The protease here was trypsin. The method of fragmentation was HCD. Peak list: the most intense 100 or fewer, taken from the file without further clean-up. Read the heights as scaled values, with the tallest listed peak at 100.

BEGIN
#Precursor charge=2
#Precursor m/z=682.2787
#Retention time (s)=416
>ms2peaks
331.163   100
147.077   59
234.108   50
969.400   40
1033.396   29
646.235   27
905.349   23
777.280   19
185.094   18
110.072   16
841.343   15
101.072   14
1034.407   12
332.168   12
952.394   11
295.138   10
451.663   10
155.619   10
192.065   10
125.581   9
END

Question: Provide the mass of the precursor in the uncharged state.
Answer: (m/z − 1.00728) × 2 = 1362.543 Da.

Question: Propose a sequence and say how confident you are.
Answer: HVM[Oxidation]M[Oxidation]DMQQPSQ
Est. probability: 95%

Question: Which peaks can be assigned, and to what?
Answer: 101.072 imm Q; 110.072 imm H; 147.077 y1; 185.094 int PS; 234.108 y2; 331.163 y3; 332.168 y3+i; 646.235 b5; 777.280 b6; 841.343 b7-CH4SO; 969.400 b8-CH4SO; 1033.396 b8; 1034.407 b8+i

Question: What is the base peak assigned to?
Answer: The ion observed at m/z 331.163 is y3. It represents the last 3 residues (PSQ), charge 1+.

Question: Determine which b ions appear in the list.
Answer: b5, b6 and b8.

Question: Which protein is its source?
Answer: Small ribosomal subunit protein uS17m (MRPS17, Q03246), residues 227 to 237.

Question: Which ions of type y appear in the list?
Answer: y1, y2 and y3.